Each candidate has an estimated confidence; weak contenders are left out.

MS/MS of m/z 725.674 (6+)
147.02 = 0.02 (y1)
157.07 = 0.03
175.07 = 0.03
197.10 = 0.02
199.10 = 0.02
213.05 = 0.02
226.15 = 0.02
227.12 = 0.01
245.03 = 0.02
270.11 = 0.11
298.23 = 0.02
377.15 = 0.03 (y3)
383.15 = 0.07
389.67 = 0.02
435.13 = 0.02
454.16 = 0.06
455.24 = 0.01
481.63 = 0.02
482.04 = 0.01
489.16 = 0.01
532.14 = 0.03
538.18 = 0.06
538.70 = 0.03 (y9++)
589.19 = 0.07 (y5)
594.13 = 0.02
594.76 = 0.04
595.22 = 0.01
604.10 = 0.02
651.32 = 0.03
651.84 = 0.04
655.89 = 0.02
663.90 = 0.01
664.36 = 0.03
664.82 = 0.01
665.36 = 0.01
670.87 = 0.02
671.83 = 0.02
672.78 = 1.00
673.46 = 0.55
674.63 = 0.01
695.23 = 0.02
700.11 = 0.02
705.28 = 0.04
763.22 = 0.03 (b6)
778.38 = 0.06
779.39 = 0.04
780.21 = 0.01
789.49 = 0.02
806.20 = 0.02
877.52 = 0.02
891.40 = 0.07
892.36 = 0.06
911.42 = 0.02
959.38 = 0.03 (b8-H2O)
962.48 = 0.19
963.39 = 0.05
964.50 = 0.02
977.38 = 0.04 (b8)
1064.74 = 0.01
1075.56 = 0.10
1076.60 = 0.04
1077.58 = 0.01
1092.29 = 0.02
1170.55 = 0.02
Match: RPC[+57.0215]FSDLTLDETYVPKPFDGESFTFHADIC[+57.0215]TLPDTEK - highly likely
Modified residues: carbamidomethylation on C3 and carbamidomethylation on C30
Formula: C194H286N46O64S2
Theoretical neutral mass: 4347.9980 Da
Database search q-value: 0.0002
Neutral mass: 4348.000 Da
Stretches of unproven order: R1-D6, L7-T8, L9-D28, I29-L32, P33-D34, T35-E36

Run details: enzyme=trypsin. Dissociation method: HCD. Fragment m/z values are accurate only to about 0.5.